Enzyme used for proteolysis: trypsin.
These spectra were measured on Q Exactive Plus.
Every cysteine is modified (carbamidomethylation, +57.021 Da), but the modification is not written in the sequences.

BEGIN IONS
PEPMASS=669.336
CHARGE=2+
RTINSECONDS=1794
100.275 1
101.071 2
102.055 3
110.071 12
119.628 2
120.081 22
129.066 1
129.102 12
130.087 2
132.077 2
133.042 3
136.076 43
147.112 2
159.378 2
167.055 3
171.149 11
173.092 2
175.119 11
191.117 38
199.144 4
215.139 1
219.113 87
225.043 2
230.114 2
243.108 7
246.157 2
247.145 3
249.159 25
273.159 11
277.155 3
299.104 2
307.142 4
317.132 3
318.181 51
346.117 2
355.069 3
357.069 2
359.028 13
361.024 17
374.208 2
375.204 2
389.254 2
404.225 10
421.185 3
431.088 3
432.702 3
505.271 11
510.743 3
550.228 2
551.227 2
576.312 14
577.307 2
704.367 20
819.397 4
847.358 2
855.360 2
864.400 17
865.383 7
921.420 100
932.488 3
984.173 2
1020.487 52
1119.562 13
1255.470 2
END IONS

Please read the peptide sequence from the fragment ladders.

The precursor at m/z 669.336, charge 2+, has a neutral mass of 1336.657 Da.

y series | from C-terminus | start H2O + H+ (19.018):
y1 175.119: +156.101 = R
y2 246.157: +71.038 = A
y4 404.225: +158.068 = possibly A + S, or G + T
y5 505.271: +101.046 = T
y6 576.312: +71.041 = A
y7 704.367: +128.055 = Q
y8 864.400: +160.033 = C(+57.02)
y9 921.420: +57.020 = G
y10 1020.487: +99.067 = V
y11 1119.562: +99.075 = V
The last y ion falls 218.10 short of MH+, which corresponds to possibly A + F

From a start of one proton (1.007), the b ions read from the N-terminal end:
b2 219.113: +218.106 = possibly A + F
b3 318.181: +99.068 = V

Reading, N- to C-terminus: {218.106}VVGCQAT{158.068}AR (unresolved stretches are given as masses).

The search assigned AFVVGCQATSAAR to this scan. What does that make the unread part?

218.106 = AF (calculated 218.106)
158.068 = SA (calculated 158.069)
Its calculated mass is 1336.656 Da, and the precursor gives 1336.657.

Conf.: 0.99
Matched peaks:
- imm Q, 101.071
- imm F, 120.081
- imm C(cam), 133.042
- int(VV-CO), 171.149
- int(AT), 173.092
- y1, 175.119
- a2, 191.117
- int(VV), 199.144
- b2, 219.113
- int(SAA), 230.114
- y2, 246.157
- int(FV), 247.145
- b3, 318.181
- int(GCQ), 346.117
- y4, 404.225
- y8++, 432.702
- y5, 505.271
- y10++, 510.743
- y6, 576.312
- y7, 704.367
- y8, 864.400
- y9, 921.420
- y10, 1020.487
- y11, 1119.562